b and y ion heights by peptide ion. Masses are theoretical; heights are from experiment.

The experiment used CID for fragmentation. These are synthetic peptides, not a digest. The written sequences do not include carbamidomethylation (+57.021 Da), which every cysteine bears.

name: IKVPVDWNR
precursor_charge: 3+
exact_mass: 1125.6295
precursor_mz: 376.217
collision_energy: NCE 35
peak_list:
  175.119: 31  # y1
  219.657: 46  # b4^2
  238.124: 185  # y3^2
  242.186: 169  # b2
  269.192: 261  # b5^2
  289.162: 338  # y2
  295.638: 369  # y4^2
  326.705: 584  # b6^2
  341.255: 62  # b3
  345.172: 31  # y5^2
  393.698: 154  # y6^2
  419.745: 154  # b7^2
  438.307: 185  # b4
  443.233: 908  # y7^2
  475.241: 692  # y3
  476.766: 31  # b8^2
  507.280: 615  # y8^2
  537.376: 200  # b5
  590.268: 1000  # y4
  652.403: 108  # b6
  689.337: 15  # y5
  786.389: 31  # y6

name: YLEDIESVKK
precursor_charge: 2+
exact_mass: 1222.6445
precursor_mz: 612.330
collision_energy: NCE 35
peak_list:
  275.208: 30  # y2
  277.155: 190  # b2
  352.221: 10  # y6^2
  374.276: 10  # y3
  406.197: 40  # b3
  461.308: 120  # y4
  474.256: 140  # y8^2
  521.224: 130  # b4
  530.798: 190  # y9^2
  590.351: 180  # y5
  634.308: 30  # b5
  703.435: 230  # y6
  763.351: 40  # b6
  818.462: 360  # y7
  850.383: 10  # b7
  947.504: 1000  # y8
  949.451: 50  # b8
  1060.589: 50  # y9
  1077.546: 20  # b9

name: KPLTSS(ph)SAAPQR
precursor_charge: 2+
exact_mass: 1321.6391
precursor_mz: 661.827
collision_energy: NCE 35
peak_list:
  226.155: 590  # b2
  303.178: 50  # y2
  339.239: 50  # b3
  398.671: 10  # y7^2
  400.230: 1000  # y3
  440.287: 140  # b4
  442.187: 10  # y8^2
  471.267: 360  # y4
  492.711: 20  # y9^2
  510.742: 10  # b10^2
  527.319: 70  # b5
  542.305: 120  # y5
  549.253: 140  # y10^2
  574.771: 90  # b11^2
  597.779: 460  # y11^2
  629.337: 590  # y6
  694.317: 40  # b6
  781.349: 30  # b7
  796.335: 60  # y7
  852.386: 140  # b8
  883.367: 70  # y8
  923.423: 400  # b9
  984.415: 280  # y9
  1020.476: 20  # b10
  1097.499: 950  # y10
  1148.535: 50  # b11
  1194.551: 90  # y11

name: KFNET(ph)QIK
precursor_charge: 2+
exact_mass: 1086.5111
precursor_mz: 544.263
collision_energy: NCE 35
peak_list:
  260.197: 170  # y2
  276.171: 220  # b2
  388.255: 340  # y3
  390.214: 70  # b3
  406.681: 20  # y6^2
  414.668: 40  # b6^2
  471.210: 570  # b7^2
  480.215: 350  # y7^2
  519.256: 290  # b4
  569.269: 200  # y4
  698.312: 110  # y5
  700.270: 70  # b5
  812.355: 520  # y6
  828.329: 110  # b6
  941.413: 520  # b7
  959.423: 1000  # y7

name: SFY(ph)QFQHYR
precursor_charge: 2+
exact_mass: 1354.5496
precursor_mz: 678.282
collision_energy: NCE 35
peak_list:
  235.108: 70  # b2
  338.182: 420  # y2
  375.688: 30  # y5^2
  439.717: 50  # y6^2
  475.241: 880  # y3
  478.137: 250  # b3
  509.695: 10  # b7^2
  561.232: 1000  # y7^2
  591.226: 50  # b8^2
  603.300: 740  # y4
  606.196: 240  # b4
  634.766: 340  # y8^2
  750.368: 710  # y5
  753.264: 200  # b5
  878.427: 500  # y6
  881.323: 90  # b6
  1018.382: 340  # b7
  1121.456: 400  # y7
  1181.445: 230  # b8